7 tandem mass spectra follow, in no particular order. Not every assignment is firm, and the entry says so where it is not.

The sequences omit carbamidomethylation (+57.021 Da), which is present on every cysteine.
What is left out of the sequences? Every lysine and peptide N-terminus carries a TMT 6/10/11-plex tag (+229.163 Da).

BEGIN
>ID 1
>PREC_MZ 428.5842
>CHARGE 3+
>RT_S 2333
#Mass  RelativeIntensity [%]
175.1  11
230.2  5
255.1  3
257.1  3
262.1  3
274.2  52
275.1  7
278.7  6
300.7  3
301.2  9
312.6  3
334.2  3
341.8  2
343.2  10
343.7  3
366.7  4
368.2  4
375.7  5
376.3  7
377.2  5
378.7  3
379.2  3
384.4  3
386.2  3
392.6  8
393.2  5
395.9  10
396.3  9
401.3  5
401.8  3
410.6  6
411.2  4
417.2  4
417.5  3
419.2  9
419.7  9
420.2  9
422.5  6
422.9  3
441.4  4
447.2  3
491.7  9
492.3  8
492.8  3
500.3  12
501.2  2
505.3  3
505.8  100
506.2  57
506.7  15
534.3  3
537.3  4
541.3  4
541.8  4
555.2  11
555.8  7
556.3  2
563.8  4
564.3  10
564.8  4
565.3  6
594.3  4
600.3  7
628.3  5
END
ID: RNQVGPEVR (0.95)
Modifications: only the fixed ones
Chemical formula: C51[13C]4H95N18[15N]O16
Stretches of unproven order: R1-Q3, V4-E7
Marked peaks: 175.1 is y1; 274.2 is y2; 392.6 is y7++ or b5++; 500.3 is y4 or b2; 505.8 is b7++; 555.2 is b8++; 628.3 is b3

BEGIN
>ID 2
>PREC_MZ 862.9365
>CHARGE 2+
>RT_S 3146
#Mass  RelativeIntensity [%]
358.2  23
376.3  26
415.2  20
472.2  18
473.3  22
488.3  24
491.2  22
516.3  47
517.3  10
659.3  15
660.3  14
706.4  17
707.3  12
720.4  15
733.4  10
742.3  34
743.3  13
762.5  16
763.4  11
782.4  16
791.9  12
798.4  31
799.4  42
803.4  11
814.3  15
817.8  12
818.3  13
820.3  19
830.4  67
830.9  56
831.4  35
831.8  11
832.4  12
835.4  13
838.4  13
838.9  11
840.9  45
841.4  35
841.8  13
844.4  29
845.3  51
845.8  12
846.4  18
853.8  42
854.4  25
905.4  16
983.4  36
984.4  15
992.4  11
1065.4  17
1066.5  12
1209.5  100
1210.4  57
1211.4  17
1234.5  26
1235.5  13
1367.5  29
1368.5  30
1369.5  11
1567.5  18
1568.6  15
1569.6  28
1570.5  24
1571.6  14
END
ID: QGTPEYSLETSAGR (0.99)
Modifications: only the fixed ones
Chemical formula: C70[13C]4H118N19[15N]O27
Stretches of unproven order: P4-E5, L8-E9, T10-R14
Marked peaks: 358.2 is b1; 415.2 is b2; 473.3 is y5-H2O; 488.3 is a3; 491.2 is y5; 516.3 is b3; 517.3 is b3 isotope; 733.4 is y7; 742.3 is b5; 743.3 is b5 isotope; 803.4 is y8-NH3; 820.3 is y8; 853.8 is parent-H2O++; 905.4 is b6; 983.4 is y9; 984.4 is y9 isotope; 992.4 is b7; 1209.5 is y11; 1210.4 is y11 isotope; 1234.5 is b9; 1235.5 is b9 isotope; 1367.5 is y13; 1368.5 is y13 isotope

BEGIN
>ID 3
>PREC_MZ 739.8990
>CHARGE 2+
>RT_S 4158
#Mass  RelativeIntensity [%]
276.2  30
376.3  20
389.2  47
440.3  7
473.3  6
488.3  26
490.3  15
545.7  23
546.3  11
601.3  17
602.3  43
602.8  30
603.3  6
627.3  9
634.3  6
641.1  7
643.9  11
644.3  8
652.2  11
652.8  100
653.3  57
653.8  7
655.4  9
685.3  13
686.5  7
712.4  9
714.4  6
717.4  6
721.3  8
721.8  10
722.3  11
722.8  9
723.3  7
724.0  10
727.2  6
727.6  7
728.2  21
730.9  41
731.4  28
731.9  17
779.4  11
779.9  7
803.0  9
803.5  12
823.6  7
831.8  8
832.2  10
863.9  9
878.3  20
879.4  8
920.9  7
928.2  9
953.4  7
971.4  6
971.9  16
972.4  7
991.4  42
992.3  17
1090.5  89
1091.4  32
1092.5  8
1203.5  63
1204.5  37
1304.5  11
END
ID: MEDILCVLTR (0.90); MEDICLVLTR (0.10)
The order of two neighbouring residues is in doubt.
Modifications: only the fixed ones
Chemical formula: C60[13C]4H112N15[15N]O19S2
Stretches of unproven order: M1-E2, D3-C6, T9-R10
Marked peaks (top candidate): 276.2 is y2; 389.2 is y3; 488.3 is y4; 490.3 is b2; 730.9 is parent-H2O++; 971.4 is y8-H2O; 972.4 is y8-NH3; 991.4 is b6; 992.3 is b6 isotope; 1090.5 is b7; 1091.4 is b7 isotope; 1203.5 is b8; 1204.5 is b8 isotope

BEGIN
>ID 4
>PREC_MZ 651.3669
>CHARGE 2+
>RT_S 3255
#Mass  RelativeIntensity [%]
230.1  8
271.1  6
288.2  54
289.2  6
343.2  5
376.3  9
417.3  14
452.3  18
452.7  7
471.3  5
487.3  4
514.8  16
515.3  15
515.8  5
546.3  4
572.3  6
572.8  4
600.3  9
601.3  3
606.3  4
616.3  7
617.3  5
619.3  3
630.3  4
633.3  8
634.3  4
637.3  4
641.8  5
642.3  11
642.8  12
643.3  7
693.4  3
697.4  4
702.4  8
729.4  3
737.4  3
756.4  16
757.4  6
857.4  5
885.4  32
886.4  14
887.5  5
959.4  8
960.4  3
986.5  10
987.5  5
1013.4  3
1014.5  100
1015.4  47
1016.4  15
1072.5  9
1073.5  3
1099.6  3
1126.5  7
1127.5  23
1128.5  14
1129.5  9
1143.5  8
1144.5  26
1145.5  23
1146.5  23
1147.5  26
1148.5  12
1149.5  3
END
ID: LQEEVGELR (0.98)
Modifications: only the fixed ones
Chemical formula: C53[13C]4H97N14[15N]O19
Stretches of unproven order: V5-G6
Marked peaks: 271.1 is y2-NH3; 288.2 is y2; 343.2 is b1; 417.3 is y3; 471.3 is b2; 572.3 is a3; 600.3 is b3; 601.3 is b3 isotope; 642.3 is parent-H2O++; 702.4 is y6; 729.4 is b4; 857.4 is a6; 885.4 is b6; 886.4 is b6 isotope; 959.4 is y8; 960.4 is y8 isotope; 1014.5 is b7; 1015.4 is b7 isotope; 1099.6 is a8; 1127.5 is b8; 1128.5 is b8 isotope

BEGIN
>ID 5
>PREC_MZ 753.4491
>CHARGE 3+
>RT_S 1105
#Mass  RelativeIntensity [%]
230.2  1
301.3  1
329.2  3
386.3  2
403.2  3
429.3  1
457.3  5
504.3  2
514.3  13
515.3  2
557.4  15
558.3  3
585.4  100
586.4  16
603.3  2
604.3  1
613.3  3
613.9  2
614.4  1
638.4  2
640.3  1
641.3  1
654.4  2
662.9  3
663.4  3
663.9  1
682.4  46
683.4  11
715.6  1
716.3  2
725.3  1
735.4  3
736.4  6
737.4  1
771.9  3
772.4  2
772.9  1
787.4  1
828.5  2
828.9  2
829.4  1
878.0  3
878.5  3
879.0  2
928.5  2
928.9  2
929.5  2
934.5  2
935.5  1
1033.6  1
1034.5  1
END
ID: LAVAEALTNLVFALVTDLR (0.90)
Modifications: only the fixed ones
Chemical formula: C101[13C]4H177N24[15N]O29
Stretches of unproven order: L1-L10, D17-R19
Marked peaks: 403.2 is y3; 504.3 is y4; 585.4 is y5-H2O; 586.4 is y5-H2O isotope; 603.3 is y5; 613.3 is b10++; 662.9 is b11++; 736.4 is b12++; 771.9 is b13++; 828.5 is b14++; 878.0 is b15++; 928.5 is b16++; 934.5 is y8; 935.5 is y8 isotope

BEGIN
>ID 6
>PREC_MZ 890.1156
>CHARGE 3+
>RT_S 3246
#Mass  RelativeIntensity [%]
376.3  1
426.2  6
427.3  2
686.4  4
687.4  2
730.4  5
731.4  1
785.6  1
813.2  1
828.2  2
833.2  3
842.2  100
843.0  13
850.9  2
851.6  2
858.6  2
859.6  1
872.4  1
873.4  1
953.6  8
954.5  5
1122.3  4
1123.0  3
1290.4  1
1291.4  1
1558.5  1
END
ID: SLQQPGLPSQSCSVQSSGGQPPGR (0.60)
Marked peaks: 426.2 is y4; 427.3 is y4 isotope; 686.4 is b4; 687.4 is b4 isotope; 842.2 is y9; 843.0 is y9 isotope; 953.6 is b7; 954.5 is b7 isotope; 1122.3 is b20++

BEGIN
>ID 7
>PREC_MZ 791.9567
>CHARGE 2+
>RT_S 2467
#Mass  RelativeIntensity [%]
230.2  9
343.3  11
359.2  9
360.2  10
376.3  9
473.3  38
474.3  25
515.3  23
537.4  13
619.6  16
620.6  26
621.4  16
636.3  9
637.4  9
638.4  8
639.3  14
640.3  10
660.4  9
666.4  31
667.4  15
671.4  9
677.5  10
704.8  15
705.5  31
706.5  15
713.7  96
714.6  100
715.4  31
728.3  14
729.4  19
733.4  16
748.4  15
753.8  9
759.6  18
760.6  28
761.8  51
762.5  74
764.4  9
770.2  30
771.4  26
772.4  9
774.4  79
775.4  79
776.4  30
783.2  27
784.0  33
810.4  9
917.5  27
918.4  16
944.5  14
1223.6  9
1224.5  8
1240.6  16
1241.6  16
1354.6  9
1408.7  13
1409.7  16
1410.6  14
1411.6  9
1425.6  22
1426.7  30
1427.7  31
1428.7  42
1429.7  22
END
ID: LGHEEQQKR (0.90)
Modifications: only the fixed ones
Chemical formula: C62[13C]8H117N19[15N]2O20
Stretches of unproven order: G2-H3, E5-Q6, Q7-K8
Marked peaks: 343.3 is b1; 537.4 is b3; 660.4 is y3; 666.4 is b4; 667.4 is b4 isotope; 783.2 is parent-H2O++; 917.5 is y5; 918.4 is y5 isotope; 1223.6 is y8-NH3; 1224.5 is y8-NH3 isotope; 1240.6 is y8; 1408.7 is b8

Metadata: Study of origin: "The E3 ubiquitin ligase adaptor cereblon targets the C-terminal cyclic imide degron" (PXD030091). The study covers Homo sapiens and Bos taurus. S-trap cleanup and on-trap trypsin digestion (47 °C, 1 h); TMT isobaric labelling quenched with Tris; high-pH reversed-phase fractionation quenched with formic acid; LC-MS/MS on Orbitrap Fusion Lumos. The sample: strain: HEK293T; material: cells. Proteins were cut into peptides with trypsin. Fragmentation: CID; instrument: Orbitrap Fusion Lumos. Fragments were measured at unit resolution, so match them within 0.5 m/z.